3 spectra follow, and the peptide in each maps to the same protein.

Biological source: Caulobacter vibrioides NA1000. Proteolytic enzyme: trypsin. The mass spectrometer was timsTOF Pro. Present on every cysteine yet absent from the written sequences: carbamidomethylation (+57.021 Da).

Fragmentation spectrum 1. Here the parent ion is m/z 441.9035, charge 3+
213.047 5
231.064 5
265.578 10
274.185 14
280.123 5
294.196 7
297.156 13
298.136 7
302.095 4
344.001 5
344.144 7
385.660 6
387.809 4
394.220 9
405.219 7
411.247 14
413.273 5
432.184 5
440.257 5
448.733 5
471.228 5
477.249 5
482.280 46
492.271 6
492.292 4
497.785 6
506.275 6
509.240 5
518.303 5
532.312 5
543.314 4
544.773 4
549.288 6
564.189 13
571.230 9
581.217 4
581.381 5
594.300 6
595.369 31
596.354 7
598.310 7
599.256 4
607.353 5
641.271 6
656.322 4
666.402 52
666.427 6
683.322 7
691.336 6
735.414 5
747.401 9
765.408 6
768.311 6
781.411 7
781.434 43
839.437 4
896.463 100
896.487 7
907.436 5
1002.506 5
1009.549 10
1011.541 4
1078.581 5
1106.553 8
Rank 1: INSLDDALAHVR, 99%
Fragment assignments:
- 274.185: y2 +VR
- 411.247: y3 +H
- 482.280: y4 +A
- 595.369: y5 +L
- 666.402: y6 +A
- 781.434: y7 +D
- 896.463: y8 +D
- 448.733: y8²⁺
- 1009.549: y9 +L
- 394.220: y3-NH3
- 1078.581: y10-H2O
- 297.156: b3-H2O
- 298.136: b3-NH3
- 641.271: b6-NH3
- 344.144: int(LDD)

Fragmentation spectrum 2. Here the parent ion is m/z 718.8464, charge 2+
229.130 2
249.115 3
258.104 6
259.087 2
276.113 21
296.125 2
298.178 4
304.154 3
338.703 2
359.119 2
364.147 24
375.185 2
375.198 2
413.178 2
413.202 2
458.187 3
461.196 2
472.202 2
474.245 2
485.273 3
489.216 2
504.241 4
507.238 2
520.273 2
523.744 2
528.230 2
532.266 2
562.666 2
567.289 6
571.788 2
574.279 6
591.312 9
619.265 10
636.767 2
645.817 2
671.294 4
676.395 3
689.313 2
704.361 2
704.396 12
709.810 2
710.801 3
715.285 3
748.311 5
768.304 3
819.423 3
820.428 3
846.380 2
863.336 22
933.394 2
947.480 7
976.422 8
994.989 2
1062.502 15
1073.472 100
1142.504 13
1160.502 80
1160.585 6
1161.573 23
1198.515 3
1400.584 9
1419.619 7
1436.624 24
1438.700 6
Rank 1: KIYDALDQDVQE, 99%
Fragment assignments:
- 375.185: y3 +VQE
- 846.380: y7
- 520.273: b4
- 591.312: b5 +A
- 704.396: b6 +L
- 819.423: b7 +D
- 947.480: b8 +Q
- 474.245: b8²⁺
- 1062.502: b9 +D
- 1161.573: b10 +V
- 258.104: y2-H2O
- 472.202: y4-H2O
- 715.285: y6-H2O
- 574.279: b5-NH3

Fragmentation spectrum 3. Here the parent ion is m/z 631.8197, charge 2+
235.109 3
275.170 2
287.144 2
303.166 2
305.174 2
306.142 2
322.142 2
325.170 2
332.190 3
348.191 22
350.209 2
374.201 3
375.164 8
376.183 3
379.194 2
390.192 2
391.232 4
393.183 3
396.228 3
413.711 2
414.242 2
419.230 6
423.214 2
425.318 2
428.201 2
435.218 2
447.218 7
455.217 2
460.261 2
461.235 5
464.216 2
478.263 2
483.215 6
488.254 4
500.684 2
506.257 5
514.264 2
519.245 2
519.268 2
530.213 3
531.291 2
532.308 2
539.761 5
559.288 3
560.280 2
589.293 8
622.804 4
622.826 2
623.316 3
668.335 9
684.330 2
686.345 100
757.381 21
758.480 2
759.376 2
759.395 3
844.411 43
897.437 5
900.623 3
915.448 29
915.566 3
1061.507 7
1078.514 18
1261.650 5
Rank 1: ALYASAPAADGAGK, 99%
Fragment assignments:
- 275.170: y3 +AGK
- 332.190: y4 +G
- 447.218: y5 +D
- 589.293: y7 +AA
- 686.345: y8 +P
- 757.381: y9 +A
- 379.194: y9²⁺
- 844.411: y10 +S
- 915.448: y11 +A
- 1078.514: y12 +Y
- 539.761: y12²⁺
- 348.191: b3 +ALY
- 419.230: b4 +A
- 506.257: b5 +S
- 668.335: y8-H2O
- 897.437: y11-H2O
- 488.254: b5-H2O
- 559.288: b6-H2O
- 391.232: a4
- 478.263: a5
- 483.215: int(PAADGA)

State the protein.
TolB protein (CCNA_00115, A0A0H3C2S9).

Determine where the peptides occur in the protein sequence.
KIYDALDQDVQE (300-311), ALYASAPAADGAGK (640-653), INSLDDALAHVR (818-829).

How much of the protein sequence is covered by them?
Sequence coverage: 38/1109 residues, 3%.